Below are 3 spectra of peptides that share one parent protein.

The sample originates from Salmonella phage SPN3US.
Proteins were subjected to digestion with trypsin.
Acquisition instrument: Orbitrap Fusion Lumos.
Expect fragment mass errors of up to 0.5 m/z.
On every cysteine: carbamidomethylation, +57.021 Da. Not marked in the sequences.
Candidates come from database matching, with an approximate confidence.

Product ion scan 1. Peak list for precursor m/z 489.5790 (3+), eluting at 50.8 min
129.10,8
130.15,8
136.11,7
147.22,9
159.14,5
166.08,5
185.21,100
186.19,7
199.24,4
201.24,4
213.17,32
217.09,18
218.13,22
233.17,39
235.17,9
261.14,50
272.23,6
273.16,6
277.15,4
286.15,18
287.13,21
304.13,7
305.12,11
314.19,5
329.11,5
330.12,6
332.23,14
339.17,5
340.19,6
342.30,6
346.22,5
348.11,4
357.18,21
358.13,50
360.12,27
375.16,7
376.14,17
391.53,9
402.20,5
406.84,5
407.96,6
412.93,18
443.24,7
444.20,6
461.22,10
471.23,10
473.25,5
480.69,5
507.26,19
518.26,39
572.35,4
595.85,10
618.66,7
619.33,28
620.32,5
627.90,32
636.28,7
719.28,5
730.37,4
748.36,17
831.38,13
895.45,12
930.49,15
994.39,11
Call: IVPYVM[+15.9949]ETGENAK
Conf.: 0.99
Explained peaks:
a(2): 185.21
y(5): 518.26
b(2): 213.17
y(11)++: 627.90
y(6): 619.33
b(6)++: 360.12
y(2): 218.13
y(7): 748.36
y(3): 332.23
y(8): 895.45
y(9): 994.39
y(4): 461.22
y(1): 147.22
y(1)-NH3: 130.15
y(1)-H2O: 129.10
immonium Y: 136.11
y(4)-H2O: 443.24
b(4): 473.25
y(3)-H2O: 314.19
b(6): 719.28
y(6) isotope: 620.32
y(7)-H2O: 730.37
b(5): 572.35

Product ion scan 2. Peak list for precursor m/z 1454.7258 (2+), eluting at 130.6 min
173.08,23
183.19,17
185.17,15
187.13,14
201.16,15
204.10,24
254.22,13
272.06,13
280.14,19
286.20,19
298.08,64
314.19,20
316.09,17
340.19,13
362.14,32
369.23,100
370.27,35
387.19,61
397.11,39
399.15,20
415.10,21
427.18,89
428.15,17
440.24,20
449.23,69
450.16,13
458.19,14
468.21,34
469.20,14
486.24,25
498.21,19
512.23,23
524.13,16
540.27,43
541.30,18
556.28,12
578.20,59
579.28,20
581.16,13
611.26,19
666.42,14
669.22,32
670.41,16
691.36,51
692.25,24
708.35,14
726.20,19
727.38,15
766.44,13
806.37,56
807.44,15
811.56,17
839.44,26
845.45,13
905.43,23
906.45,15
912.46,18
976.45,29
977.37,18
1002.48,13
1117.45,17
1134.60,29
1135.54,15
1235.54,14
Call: VDVTAPSLEIEGLYDATGTAVDIESGTGK
Conf.: 0.99
Explained peaks:
y(5): 449.23
a(4): 387.19
y(6): 578.20
y(8): 806.37
y(7): 691.36
b(4)-H2O: 397.11
b(5)-H2O: 468.21
y(4): 362.14
y(10): 976.45
y(12): 1134.60
b(5): 486.24
y(7) isotope: 692.25
y(2): 204.10
y(9): 905.43
b(4): 415.10
b(3): 314.19
y(6) isotope: 579.28
a(3): 286.20
y(10) isotope: 977.37
b(9): 912.46
y(9) isotope: 906.45
y(8) isotope: 807.44
y(12) isotope: 1135.54
y(13): 1235.54
b(5)-H2O isotope: 469.20
a(5): 458.19
a(2) or y(2)-NH3: 187.13
y(5) isotope: 450.16

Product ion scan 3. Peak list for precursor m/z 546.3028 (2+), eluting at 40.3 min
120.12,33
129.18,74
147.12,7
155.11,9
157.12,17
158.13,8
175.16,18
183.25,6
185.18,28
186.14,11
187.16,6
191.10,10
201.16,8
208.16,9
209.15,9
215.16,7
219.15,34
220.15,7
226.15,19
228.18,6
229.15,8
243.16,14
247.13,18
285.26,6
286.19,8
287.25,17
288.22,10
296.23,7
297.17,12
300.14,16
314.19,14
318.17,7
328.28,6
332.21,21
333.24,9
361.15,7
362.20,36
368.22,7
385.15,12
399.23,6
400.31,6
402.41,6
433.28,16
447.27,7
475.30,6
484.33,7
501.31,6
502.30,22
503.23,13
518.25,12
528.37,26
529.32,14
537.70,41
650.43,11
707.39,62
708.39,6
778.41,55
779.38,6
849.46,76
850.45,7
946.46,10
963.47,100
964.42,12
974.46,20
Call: KNAAGFTNLR
Conf.: 0.99
Explained peaks:
y(9): 963.47
y(8): 849.46
y(6): 707.39
y(7): 778.41
p-H2O++: 537.70
immonium F: 120.12
b(2)-NH3: 226.15
y(1): 175.16
y(1)-H2O: 157.12
b(2): 243.16
b(3): 314.19
b(4): 385.15
b(3)-NH3: 297.17
y(9) isotope: 964.42
y(5): 650.43
y(2): 288.22
y(9)-NH3: 946.46
a(3): 286.19
b(4)-NH3: 368.22
a(2): 215.16
y(8) isotope: 850.45
b(3)-H2O: 296.23
y(7) isotope: 779.38
y(6) isotope: 708.39

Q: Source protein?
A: Putative major capsid protein (SPN3US_0075, G5DEG8).

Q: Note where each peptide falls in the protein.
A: KNAAGFTNLR (44-53), IVPYVMETGENAK (222-234), VDVTAPSLEIEGLYDATGTAVDIESGTGK (394-422).

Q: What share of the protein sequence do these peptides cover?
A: Out of 766 residues, 52; that is 7%.